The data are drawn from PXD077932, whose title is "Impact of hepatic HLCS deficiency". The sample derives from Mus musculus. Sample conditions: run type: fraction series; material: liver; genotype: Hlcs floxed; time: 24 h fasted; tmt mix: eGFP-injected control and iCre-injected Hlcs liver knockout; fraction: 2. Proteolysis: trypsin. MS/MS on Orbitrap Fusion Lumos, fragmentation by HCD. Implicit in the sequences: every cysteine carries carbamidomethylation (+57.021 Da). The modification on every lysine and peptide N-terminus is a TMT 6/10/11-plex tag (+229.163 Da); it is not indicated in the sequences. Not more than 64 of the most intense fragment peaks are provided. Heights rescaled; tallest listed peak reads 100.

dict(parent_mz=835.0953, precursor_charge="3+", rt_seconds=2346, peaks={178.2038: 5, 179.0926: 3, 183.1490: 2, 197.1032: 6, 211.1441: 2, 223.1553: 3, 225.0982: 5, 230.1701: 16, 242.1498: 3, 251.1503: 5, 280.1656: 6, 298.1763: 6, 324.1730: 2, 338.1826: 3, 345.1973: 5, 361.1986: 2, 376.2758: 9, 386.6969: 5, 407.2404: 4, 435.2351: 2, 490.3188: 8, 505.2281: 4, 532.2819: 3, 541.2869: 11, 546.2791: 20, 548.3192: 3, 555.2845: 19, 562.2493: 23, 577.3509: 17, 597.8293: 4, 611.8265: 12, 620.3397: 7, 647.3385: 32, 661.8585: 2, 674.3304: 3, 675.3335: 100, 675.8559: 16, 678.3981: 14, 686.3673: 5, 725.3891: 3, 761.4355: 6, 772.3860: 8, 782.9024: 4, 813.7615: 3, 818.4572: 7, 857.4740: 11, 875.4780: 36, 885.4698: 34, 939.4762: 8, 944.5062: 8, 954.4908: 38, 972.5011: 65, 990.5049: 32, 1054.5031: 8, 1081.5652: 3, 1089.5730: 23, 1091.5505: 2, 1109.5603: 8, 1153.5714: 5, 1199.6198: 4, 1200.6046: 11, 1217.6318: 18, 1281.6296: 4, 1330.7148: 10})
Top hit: DCGIPLSHLQVDGGM[Oxidation]TSNK
Estimated confidence: very high
Molecular formula: C99[13C]8H177N27[15N]2O35S2
Monoisotopic mass: 2502.2612 Da
Share of listed intensity explained: 90%
Backbone bonds with an ion: 16 of 18
Protein: Glycerol kinase (Gk, Q64516)
Position in protein: 420-438
Measured neutral mass: 2502.264 Da
Explained peaks: 376.2758 y1, 490.3188 y2, 577.3509 y3, 678.3981 y4, 939.4762 y7, 1054.5031 y8, 1153.5714 y9, 1281.6296 y10, 345.1973 b1, 505.2281 b2, 562.2493 b3, 675.3335 b4, 772.3860 b5, 885.4698 b6, 972.5011 b7, 1109.5603 b8, 555.2845 b8(2+), 611.8265 b9(2+), 675.8559 b10(2+), 725.3891 b11(2+), 782.9024 b12(2+), 761.4355 y5-CH4SO, 818.4572 y6-CH4SO, 875.4780 y7-CH4SO, 990.5049 y8-CH4SO, 1089.5730 y9-CH4SO, 1217.6318 y10-CH4SO, 1330.7148 y11-CH4SO, 954.4908 b7-H2O, 1091.5505 b8-H2O, 546.2791 b8-H2O(2+), 647.3385 a4, 857.4740 a6, 944.5062 a7, 1081.5652 a8, 813.7615 p-CH4SO(3+), 183.1490 IP-CO internal, 197.1032 SH-CO internal, 211.1441 IP internal, 223.1553 HL-CO internal, 225.0982 SH internal, 242.1498 LQ internal, 251.1503 HL internal, 280.1656 PLS-H2O internal, 298.1763 PLS internal, 338.1826 LSH internal, 435.2351 PLSH internal, 548.3192 PLSHL internal, 230.1701 intact tag